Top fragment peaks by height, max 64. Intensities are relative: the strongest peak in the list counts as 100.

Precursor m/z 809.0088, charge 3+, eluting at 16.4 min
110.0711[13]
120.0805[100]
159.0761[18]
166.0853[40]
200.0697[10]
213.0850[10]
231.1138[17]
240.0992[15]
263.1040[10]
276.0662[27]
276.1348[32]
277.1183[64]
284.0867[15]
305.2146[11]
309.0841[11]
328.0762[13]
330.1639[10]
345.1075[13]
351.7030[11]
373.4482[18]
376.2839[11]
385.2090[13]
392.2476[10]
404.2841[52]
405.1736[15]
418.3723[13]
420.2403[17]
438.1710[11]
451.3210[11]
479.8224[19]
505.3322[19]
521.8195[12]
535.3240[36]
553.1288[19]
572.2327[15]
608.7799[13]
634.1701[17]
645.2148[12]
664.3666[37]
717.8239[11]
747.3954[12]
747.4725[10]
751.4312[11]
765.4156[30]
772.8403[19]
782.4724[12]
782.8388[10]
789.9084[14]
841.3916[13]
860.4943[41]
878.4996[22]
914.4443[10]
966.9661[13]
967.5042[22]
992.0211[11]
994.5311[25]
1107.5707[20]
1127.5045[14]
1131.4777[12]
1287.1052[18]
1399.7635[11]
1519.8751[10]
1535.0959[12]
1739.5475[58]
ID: (tmtpro)-VMETLDNDGDGEC(cam)DFQEF
Probability: 90%
Not ruled out: n/a
Modified residues: a TMTpro tag on the N-terminus and carbamidomethylation on C13
Chemical formula: C95[13C]7H150N22[15N]2O40S2
Mass error: -0.5 ppm
Species: Homo sapiens
Specificity: one end was not made by the enzyme
Order not shown by the fragments: D6-N7, D8-E17
Ion assignments:
mz,ion
120.08,immonium F
166.09,y1
277.12,y2-H2O
305.21,tag ion
330.16,int TLD
345.11,int DND
404.28,b1
405.17,y3-H2O
535.32,b2
664.37,b3
765.42,b4
860.49,b5-H2O
878.50,b5
1107.57,b7

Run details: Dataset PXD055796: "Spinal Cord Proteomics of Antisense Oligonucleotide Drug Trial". The analysed material came from Homo sapiens. Digestion: trypsin. The instrument in this experiment was Orbitrap Astral; ions were fragmented by HCD.